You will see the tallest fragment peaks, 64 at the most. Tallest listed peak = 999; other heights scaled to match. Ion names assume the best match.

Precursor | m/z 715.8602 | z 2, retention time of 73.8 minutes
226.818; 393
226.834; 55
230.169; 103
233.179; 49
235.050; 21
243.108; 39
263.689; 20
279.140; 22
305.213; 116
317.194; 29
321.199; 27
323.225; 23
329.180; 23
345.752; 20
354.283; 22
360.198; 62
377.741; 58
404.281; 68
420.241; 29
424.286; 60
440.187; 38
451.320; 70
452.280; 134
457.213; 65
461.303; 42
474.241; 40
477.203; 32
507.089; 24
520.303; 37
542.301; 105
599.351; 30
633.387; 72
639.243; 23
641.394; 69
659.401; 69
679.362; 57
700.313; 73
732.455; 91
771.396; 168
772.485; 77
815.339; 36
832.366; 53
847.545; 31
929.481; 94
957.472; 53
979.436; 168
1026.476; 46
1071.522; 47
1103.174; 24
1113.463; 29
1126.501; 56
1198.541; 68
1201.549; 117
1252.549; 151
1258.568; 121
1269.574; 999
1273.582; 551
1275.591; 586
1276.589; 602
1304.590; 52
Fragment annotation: y3 +QGR (360.198) | y4 +N (474.241) | y7 +DGW (832.366) | y8 +F (979.436) | b1 +[TMTpro]-F (452.280) | b2 +F (599.351) | b4 +DG (771.396) | b5 +W (957.472) | b6 +N (1071.522) | y4-NH3 (457.213) | y6-NH3 (700.313) | y7-NH3 (815.339) | a1 (424.286) | a5 (929.481) | cleaved tag (305.213)
Rank 1: [TMTpro]-FFDGWNQGR
Probability correct: 99%
PTMs: a TMTpro tag on the N-terminus
Elemental formula: C60[13C]7H92N16[15N]2O17
Explained intensity: 19%
Backbone bonds with an ion: 5 of 8
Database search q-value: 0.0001
Source protein: Uncharacterized protein (Bd1937, Q6MLR9)
Location: 484-492
Residues the ladder does not order: D3-G4, Q7-R9

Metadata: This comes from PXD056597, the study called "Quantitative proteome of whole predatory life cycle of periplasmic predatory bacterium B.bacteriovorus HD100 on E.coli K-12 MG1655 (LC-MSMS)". In terms of species, the sample is from Bdellovibrio bacteriovorus HD100. Sample conditions: strain: HD100 and K-12 MG1655; material: cell pellet; genotype: wild type; medium: Ca/HEPES buffer. Protease for the digest: trypsin. Spectra were acquired on Orbitrap Fusion Lumos.